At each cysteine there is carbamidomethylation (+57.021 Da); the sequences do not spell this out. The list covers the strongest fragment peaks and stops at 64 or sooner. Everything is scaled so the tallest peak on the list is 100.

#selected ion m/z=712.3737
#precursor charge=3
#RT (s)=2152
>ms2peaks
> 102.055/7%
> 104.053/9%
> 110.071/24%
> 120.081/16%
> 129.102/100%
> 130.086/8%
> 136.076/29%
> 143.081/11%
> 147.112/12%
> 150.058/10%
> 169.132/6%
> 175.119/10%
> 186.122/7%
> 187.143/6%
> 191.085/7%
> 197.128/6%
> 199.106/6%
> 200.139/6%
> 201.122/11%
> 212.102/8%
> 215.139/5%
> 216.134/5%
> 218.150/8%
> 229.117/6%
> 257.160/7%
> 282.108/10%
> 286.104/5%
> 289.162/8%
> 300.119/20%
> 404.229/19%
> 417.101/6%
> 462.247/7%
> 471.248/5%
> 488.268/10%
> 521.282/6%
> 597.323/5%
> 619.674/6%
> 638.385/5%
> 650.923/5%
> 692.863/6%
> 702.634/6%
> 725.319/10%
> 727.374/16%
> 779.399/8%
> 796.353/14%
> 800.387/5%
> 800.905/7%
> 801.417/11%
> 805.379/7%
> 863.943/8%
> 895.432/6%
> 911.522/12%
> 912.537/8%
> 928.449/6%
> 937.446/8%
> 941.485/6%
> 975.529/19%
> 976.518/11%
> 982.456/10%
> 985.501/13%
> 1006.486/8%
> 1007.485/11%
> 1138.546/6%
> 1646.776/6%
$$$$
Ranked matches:
1) RFVGHTKDVLSVAFSSDNR: 0.90
Precursor mass error: +3.4 ppm
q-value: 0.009
Neutral mass: 2134.099 Da
Order not fixed by the main ion series: R1-H5, T6-D8, V9-L10, F14-D17
Fragment annotation:
y1 175.119
y2 289.162
y6 725.319
y7 796.353
y8 895.432
y9 982.456
b5 597.323
b8 941.485
b8++ 471.248
b8-H2O++ 462.247
immonium H 110.071
immonium F 120.081

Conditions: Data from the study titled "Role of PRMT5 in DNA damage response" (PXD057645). The origin of the sample is Homo sapiens. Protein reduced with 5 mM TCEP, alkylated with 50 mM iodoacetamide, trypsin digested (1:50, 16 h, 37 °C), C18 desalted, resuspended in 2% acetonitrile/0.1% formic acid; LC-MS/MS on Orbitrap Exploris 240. Experimental condition: treatment: untreated. The enzyme used for digestion was trypsin. Which instrument and fragmentation? Orbitrap Exploris 240 and HCD.